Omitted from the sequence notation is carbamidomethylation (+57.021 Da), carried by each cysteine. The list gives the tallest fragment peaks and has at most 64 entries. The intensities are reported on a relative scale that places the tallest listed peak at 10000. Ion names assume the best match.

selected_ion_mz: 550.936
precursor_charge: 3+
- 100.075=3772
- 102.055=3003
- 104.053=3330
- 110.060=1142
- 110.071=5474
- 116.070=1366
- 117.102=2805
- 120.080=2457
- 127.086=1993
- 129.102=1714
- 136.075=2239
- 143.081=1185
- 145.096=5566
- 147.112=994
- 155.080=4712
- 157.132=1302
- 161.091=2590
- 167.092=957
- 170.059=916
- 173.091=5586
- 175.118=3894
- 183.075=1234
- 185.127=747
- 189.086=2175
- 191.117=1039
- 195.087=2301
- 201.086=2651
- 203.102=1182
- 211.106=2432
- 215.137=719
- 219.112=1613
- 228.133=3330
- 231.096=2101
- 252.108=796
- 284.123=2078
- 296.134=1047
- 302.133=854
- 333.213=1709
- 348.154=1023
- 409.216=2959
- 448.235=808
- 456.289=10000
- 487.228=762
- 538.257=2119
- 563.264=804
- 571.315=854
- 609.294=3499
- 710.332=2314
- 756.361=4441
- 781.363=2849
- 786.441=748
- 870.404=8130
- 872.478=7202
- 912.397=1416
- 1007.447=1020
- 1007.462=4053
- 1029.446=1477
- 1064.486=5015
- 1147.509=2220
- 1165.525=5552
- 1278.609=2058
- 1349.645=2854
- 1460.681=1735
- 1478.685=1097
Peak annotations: [(870.404, "y7"), (173.091, "b2"), (145.096, "a2"), (1165.525, "y10"), (110.071, "H immonium"), (1064.486, "y9"), (155.080, "b2-H2O"), (756.361, "y6"), (1007.462, "y8"), (175.118, "y1"), (609.294, "y5"), (102.055, "E immonium"), (409.216, "y3"), (1349.645, "y12"), (781.363, "y14-H2O^2"), (201.086, "internal-EA"), (120.080, "F immonium"), (195.087, "internal-GH"), (136.075, "Y immonium"), (1147.509, "y10-H2O"), (538.257, "y4"), (231.096, "internal-TE"), (284.123, "b3-H2O"), (1278.609, "y11"), (1460.681, "y13-H2O"), (219.112, "internal-FA"), (157.132, "internal-AL-CO"), (183.075, "internal-EA-H2O"), (203.102, "internal-TE-CO"), (1478.685, "y13"), (296.134, "internal-TGH"), (191.117, "internal-FA-CO"), (348.154, "internal-FAE"), (167.092, "internal-GH-CO"), (302.133, "b3"), (252.108, "internal-HN"), (185.127, "internal-AL"), (215.137, "internal-LT")]
Top candidate: ATEALTGHNFAEAYR (0.99)
Theoretical neutral mass: 1649.7798 Da
Bonds covered: 12 of 14
Order not fixed by the main ion series: A1-T2, A13-Y14

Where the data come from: Digestion enzyme: trypsin. Note that the instrument was Q Exactive. Fragment m/z values are singly charged equivalents where a charge could be assigned, and as recorded otherwise.